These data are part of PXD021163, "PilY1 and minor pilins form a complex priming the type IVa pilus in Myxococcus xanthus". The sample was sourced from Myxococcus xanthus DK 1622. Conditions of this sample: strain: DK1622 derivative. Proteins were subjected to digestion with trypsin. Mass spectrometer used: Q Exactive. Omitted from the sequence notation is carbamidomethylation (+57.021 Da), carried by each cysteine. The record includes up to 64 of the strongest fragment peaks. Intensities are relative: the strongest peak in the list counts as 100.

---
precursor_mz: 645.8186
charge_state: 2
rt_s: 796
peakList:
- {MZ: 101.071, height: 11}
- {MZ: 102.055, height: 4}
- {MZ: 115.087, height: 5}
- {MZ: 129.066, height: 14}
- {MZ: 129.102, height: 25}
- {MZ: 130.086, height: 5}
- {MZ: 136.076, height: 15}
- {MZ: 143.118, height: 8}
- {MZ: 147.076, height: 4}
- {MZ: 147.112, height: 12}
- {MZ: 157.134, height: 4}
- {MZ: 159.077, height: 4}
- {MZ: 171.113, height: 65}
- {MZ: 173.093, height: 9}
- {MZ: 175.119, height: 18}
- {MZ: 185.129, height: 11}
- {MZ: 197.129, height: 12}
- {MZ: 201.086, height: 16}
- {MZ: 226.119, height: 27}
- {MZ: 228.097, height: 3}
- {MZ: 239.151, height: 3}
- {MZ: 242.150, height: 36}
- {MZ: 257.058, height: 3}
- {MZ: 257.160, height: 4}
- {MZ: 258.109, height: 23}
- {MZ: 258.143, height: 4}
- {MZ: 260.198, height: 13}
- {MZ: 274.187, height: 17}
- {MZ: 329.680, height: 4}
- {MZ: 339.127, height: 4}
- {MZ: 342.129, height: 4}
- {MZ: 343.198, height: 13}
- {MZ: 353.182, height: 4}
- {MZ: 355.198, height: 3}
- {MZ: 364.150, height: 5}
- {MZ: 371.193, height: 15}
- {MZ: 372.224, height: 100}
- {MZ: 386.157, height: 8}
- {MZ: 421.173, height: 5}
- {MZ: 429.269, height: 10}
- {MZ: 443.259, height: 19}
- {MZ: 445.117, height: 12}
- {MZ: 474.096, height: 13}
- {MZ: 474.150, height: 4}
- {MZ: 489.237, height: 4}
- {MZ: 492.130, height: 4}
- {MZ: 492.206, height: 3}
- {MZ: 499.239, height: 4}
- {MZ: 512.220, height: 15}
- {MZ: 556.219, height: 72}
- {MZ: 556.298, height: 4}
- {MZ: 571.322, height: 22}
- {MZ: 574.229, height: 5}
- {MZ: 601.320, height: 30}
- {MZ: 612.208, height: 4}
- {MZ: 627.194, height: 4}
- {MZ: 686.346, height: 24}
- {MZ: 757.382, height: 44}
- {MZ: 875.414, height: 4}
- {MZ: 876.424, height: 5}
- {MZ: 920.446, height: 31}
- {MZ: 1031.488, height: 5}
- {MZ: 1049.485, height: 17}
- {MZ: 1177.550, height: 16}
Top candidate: LGAEYADGAAPQK, almost certain, 99%
Monoisotopic mass: 1289.6252 Da; Explained intensity: 66%; Backbone bonds with an ion: 10 of 12; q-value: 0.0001; Neutral mass: 1289.623 Da; Order taken from the database: G8-A9, P11-Q12
Peaks accounted for:
101.071,imm. Q
102.055,imm. E
129.066,internal-GA
129.102,y1-H2O
130.086,y1-NH3
136.076,imm. Y
143.118,a2
147.112,y1
171.113,b2
173.093,internal-AE-CO
201.086,internal-AE
226.119,internal-PQ
242.150,b3
257.160,y2-H2O
258.109,internal-GAE
258.143,y2-NH3
343.198,a4
353.182,b4-H2O
355.198,y3-NH3
364.150,internal-AEY
371.193,b4
372.224,y3
421.173,internal-GAEY
443.259,y4
571.322,y6
686.346,y7
757.382,y8
920.446,y9
1031.488,y10-H2O
1049.485,y10
1177.550,y12